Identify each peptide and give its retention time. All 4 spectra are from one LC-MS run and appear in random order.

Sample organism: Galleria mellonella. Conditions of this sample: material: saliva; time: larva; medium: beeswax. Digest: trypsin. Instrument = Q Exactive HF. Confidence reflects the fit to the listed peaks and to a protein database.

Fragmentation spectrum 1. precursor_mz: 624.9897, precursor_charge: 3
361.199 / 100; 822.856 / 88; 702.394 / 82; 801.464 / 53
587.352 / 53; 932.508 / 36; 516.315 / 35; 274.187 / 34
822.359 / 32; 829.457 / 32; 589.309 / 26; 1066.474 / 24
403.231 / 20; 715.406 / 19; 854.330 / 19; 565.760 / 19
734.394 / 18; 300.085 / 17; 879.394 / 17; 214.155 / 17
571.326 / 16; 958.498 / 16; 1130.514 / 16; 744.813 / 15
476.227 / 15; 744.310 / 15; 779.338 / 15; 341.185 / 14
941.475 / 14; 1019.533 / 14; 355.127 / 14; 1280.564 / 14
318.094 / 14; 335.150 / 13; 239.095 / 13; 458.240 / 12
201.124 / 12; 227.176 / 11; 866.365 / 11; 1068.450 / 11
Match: QIFSIYYENQALEVR
Assignment confidence: 99%
Other possibilities: n/a
Explained peaks: [(274.19, "y2"), (403.23, "y3"), (516.32, "y4"), (587.35, "y5"), (715.41, "y6"), (829.46, "y7"), (958.50, "y8"), (941.48, "y8-NH3"), (458.24, "b4-H2O"), (571.33, "b5-H2O"), (734.39, "b6-H2O"), (214.16, "a2")]
Recorded at 54.3 min

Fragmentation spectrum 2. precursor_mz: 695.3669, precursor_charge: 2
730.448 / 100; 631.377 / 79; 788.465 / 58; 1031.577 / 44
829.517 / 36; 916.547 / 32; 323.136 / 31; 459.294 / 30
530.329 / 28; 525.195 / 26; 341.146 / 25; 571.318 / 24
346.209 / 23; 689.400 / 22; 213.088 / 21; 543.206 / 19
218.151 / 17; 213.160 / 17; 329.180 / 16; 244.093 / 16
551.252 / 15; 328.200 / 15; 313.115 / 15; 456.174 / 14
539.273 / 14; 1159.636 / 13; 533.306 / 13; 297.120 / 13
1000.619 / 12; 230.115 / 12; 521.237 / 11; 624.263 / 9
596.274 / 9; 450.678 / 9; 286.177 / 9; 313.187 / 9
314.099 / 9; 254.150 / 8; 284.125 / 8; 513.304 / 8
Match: ETQN(deam)SVVTALQAK
Assignment confidence: 99%
Other possibilities: n/a
Explained peaks: [(218.15, "y2"), (346.21, "y3"), (459.29, "y4"), (530.33, "y5"), (631.38, "y6"), (730.45, "y7"), (829.52, "y8"), (916.55, "y9"), (1031.58, "y10"), (1159.64, "y11"), (328.20, "y3-H2O"), (329.18, "y3-NH3"), (513.30, "y5-NH3"), (571.32, "y11-H2O²⁺"), (213.09, "b2-H2O"), (341.15, "b3-H2O"), (456.17, "b4-H2O"), (543.21, "b5-H2O"), (230.12, "internal TQ"), (244.09, "internal QN(deam)"), (286.18, "internal SVV"), (313.19, "internal ALQ")]
Recorded at 26.6 min

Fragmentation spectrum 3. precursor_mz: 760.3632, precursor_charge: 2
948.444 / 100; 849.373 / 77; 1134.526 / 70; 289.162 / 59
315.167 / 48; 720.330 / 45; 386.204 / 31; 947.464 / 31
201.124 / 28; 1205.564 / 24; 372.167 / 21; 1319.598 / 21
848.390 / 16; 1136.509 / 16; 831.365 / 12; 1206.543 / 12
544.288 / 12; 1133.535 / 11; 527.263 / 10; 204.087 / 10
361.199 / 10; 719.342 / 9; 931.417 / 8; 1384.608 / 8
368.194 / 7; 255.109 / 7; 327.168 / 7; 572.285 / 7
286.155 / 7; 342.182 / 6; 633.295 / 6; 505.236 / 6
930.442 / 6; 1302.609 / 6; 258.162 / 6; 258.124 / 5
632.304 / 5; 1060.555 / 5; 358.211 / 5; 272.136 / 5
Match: SINAWVESQTN(deam)NR
Assignment confidence: 99%
Other possibilities: n/a
Explained peaks: [(289.16, "y2"), (505.24, "y4"), (633.30, "y5"), (720.33, "y6"), (849.37, "y7"), (948.44, "y8"), (1134.53, "y9"), (1205.56, "y10"), (1319.60, "y11"), (201.12, "b2"), (315.17, "b3"), (386.20, "b4"), (572.29, "b5"), (272.14, "y2-NH3"), (831.37, "y7-H2O"), (931.42, "y8-NH3"), (368.19, "b4-H2O"), (358.21, "a4"), (544.29, "a5"), (258.12, "internal AW"), (258.16, "internal WV-CO"), (286.16, "internal WV"), (372.17, "internal NAW")]
Recorded at 32.3 min

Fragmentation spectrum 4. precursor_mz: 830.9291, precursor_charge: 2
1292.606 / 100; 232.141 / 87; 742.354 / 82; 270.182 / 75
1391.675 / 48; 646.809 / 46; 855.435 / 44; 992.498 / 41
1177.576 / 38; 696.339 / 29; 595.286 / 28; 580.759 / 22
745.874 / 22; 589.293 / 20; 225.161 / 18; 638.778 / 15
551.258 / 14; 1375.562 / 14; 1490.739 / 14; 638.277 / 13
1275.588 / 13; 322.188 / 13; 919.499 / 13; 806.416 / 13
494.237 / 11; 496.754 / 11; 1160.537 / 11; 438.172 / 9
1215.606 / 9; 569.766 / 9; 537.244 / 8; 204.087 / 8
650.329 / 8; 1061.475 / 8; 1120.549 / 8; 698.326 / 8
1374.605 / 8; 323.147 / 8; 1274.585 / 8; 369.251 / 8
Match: AVVVN(deam)GQHIFTFDGR
Assignment confidence: 99%
Other possibilities: n/a
Explained peaks: [(232.14, "y2"), (494.24, "y4"), (595.29, "y5"), (742.35, "y6"), (855.44, "y7"), (992.50, "y8"), (496.75, "y8²⁺"), (1120.55, "y9"), (1177.58, "y10"), (589.29, "y10²⁺"), (1292.61, "y11"), (646.81, "y11²⁺"), (1391.68, "y12"), (696.34, "y12²⁺"), (1490.74, "y13"), (745.87, "y13²⁺"), (270.18, "b3"), (369.25, "b4"), (806.42, "b8"), (919.50, "b9"), (1274.59, "y11-H2O"), (1275.59, "y11-NH3"), (323.15, "internal GQH"), (438.17, "internal N(deam)GQH")]
Recorded at 41.9 min